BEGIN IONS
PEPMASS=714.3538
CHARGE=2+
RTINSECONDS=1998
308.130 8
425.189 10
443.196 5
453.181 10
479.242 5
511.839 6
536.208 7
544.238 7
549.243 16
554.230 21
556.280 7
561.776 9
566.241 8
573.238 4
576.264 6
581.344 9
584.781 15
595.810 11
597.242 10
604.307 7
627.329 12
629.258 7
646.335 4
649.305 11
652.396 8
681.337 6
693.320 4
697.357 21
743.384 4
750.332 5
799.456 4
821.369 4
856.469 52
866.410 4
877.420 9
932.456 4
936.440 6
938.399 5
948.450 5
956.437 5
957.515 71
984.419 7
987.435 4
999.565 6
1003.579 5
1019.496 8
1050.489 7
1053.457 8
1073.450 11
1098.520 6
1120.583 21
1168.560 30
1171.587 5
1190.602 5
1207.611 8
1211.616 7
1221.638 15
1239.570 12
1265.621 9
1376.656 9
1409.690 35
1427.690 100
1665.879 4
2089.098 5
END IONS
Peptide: YGSYTGFAHLAAGL
Certainty: 99%
Runners-up: none close
PTMs: none | Formula: C67H94N16O19 | Monoisotopic mass: 1426.6881 Da | Share of listed intensity explained: 51% | Bond coverage: 9 of 13 | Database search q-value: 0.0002 | Neutral mass: 1426.693 Da | Specificity: one end was not made by the enzyme
Identified fragments: [(1427.690, "precursor"), (957.515, "y10"), (856.469, "y9"), (1168.560, "b11"), (1120.583, "y11"), (554.230, "b5-H2O"), (584.781, "b11++"), (1239.570, "b12"), (453.181, "b4-H2O"), (581.344, "y6"), (1207.611, "y12"), (308.130, "b3"), (629.258, "b6"), (984.419, "b9"), (604.307, "y12++"), (799.456, "y8")]

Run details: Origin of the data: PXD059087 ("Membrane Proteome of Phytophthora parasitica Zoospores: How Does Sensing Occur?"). Organism(s): Phytophthora nicotianae. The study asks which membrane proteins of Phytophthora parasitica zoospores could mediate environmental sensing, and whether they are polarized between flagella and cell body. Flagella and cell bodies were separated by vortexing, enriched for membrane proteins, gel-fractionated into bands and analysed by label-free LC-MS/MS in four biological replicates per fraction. Experimental condition: material: zoospore flagella membrane fraction; time: zoospore stage; medium: V8 liquid medium, then 2% water agar for 7 days, zoospores released in water; extract: membrane-enriched (Mem-PER), SDS-PAGE gel band in-gel tryptic digest. Digestion protease: trypsin. Instrument = timsTOF Pro.